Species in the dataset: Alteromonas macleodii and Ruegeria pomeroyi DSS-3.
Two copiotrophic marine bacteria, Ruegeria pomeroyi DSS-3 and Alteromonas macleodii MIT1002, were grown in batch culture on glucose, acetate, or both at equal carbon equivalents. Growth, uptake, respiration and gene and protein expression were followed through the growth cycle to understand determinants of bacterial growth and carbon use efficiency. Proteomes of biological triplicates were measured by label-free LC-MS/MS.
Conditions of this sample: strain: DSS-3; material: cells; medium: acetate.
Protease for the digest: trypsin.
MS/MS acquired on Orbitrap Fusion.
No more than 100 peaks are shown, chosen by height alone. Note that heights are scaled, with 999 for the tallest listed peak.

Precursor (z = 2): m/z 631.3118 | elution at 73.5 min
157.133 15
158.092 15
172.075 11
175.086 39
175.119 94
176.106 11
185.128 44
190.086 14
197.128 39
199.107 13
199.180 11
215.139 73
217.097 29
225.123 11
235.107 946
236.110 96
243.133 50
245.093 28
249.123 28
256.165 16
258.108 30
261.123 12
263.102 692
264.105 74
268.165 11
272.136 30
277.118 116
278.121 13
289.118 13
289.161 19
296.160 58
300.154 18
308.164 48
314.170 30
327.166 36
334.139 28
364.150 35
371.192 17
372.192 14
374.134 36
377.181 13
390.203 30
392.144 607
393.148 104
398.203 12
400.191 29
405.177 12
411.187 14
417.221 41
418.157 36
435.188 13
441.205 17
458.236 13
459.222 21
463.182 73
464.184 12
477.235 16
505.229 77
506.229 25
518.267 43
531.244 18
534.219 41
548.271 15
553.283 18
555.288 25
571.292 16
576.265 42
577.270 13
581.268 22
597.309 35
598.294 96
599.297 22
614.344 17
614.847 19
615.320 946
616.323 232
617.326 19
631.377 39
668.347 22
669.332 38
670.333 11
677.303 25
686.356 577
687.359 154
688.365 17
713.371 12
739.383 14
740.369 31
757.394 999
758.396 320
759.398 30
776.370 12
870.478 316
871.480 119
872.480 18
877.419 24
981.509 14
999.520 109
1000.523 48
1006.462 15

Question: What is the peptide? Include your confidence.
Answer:
1. DFEIAAPTGANR (prob. 99%)

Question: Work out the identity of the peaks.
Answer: 157.133 internal IA-CO; 158.092 y_1-NH3; 175.119 y_1; 185.128 internal IA; 199.107 internal PT; 215.139 internal EI-CO; 225.123 internal EI-H2O; 235.107 a_2; 236.110 a_2+i; 243.133 internal EI; 245.093 b_2-H2O; 249.123 internal FE-CO; 256.165 internal IAA; 263.102 b_2; 264.105 b_2+i; 272.136 y_2-NH3; 277.118 internal FE; 278.121 internal FE+i; 289.161 y_2; 296.160 internal EIA-H2O; 308.164 y_6^2; 314.170 internal EIA; 327.166 internal APTG; 364.150 a_3; 372.192 internal FEI-H2O; 374.134 b_3-H2O; 390.203 internal FEI; 392.144 b_3; 393.148 b_3+i; 400.191 y_4-NH3; 417.221 y_4; 441.205 internal PTGAN; 477.235 a_4; 505.229 b_4; 506.229 b_4+i; 518.267 y_5; 548.271 a_5; 576.265 b_5; 577.270 b_5+i; 597.309 y_6-H2O; 598.294 y_6-NH3; 599.297 y_6-NH3+i; 615.320 y_6; 616.323 y_6+i; 617.326 y_6+2i; 668.347 y_7-H2O; 669.332 y_7-NH3; 670.333 y_7-NH3+i; 686.356 y_7; 687.359 y_7+i; 688.365 y_7+2i; 739.383 y_8-H2O; 740.369 y_8-NH3; 757.394 y_8; 758.396 y_8+i; 759.398 y_8+2i; 870.478 y_9; 871.480 y_9+i; 872.480 y_9+2i; 981.509 y_10-H2O; 999.520 y_10; 1000.523 y_10+i

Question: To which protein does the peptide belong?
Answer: Adenine deaminase (ade, Q5LM18, Ruegeria pomeroyi), residues 401 to 412.

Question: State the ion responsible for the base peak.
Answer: m/z 757.394 corresponds to y_8, i.e. the last 8 residues (AAPTGANR), charge 1+.

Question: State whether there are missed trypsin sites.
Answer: No.

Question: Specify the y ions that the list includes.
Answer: y1, y2, y4, y5, y6, y7, y8, y9 and y10.